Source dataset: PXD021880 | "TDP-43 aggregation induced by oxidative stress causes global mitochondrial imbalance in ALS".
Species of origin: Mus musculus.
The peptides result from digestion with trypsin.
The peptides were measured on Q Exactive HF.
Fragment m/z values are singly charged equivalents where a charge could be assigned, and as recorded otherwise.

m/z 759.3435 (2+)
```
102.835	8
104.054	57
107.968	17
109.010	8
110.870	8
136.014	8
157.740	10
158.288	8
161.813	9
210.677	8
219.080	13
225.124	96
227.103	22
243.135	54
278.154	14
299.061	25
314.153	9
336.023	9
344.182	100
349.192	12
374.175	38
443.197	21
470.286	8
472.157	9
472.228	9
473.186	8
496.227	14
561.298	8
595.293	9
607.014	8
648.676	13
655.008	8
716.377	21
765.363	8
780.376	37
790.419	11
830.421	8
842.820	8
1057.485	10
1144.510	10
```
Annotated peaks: y2 +MK 278.15, y3 +A 349.19, y4 +M[Oxidation] 496.23, y5 +V 595.29, y8 +GGA 780.38, y10 +YN 1057.49, y11 +S 1144.51, b2 +[Acetyl]-SI 243.14, b3 +M 374.18, y8-CH4SO 716.38, y9-CH4SO 830.42, b2-H2O 225.12, b4-H2O 443.20, internal MS 219.08, Imm-M 104.05
What it could be:
1) [Acetyl]-SIMSYNGGAVM[Oxidation]AMK [secure]
Calculated monoisotopic mass: 1516.6724 Da; Error: +0.0 ppm; Backbone bonds with an ion: 8 of 13; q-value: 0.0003; Protein match: Proteasome subunit beta type-3 (Psmb3, Q9R1P1); Location: 2-15; Species: Mus musculus